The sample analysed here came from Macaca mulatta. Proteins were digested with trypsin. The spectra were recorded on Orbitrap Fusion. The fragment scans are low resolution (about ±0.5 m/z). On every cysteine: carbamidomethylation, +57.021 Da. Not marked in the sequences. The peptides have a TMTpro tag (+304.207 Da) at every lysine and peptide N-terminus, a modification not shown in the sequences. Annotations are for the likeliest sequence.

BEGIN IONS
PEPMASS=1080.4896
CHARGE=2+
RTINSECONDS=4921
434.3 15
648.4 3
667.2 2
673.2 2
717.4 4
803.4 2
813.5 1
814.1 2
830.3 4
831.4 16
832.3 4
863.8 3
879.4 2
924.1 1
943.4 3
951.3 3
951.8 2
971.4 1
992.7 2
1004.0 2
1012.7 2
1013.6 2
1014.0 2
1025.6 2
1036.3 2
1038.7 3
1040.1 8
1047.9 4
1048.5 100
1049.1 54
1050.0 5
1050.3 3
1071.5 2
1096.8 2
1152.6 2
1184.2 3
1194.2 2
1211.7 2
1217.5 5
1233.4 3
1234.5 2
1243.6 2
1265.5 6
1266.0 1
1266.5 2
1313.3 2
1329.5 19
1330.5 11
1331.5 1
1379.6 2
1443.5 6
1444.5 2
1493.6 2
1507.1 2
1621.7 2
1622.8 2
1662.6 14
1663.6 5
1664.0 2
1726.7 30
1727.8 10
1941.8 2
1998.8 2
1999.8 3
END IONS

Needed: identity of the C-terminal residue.
Arginine, i.e. R.

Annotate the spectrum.
667.2  y5
830.3  y6 +Y
943.4  y7 +L
1329.5  y10 +PCE
1443.5  y11 +N
1726.7  y13 +PW
863.8  y13++
434.3  b1 +E
717.4  b3 +PW
831.4  b4 +N
1217.5  b7 +PCE
1493.6  b9 +LY
1621.7  b10 +Q
1071.5  b6-NH3
832.3  b4 M+1
1444.5  y11 M+1
1622.8  b10 M+1
1727.8  y13 M+1

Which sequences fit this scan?
1. EPWNPCELYQGM[+15.9949]CR | 0.99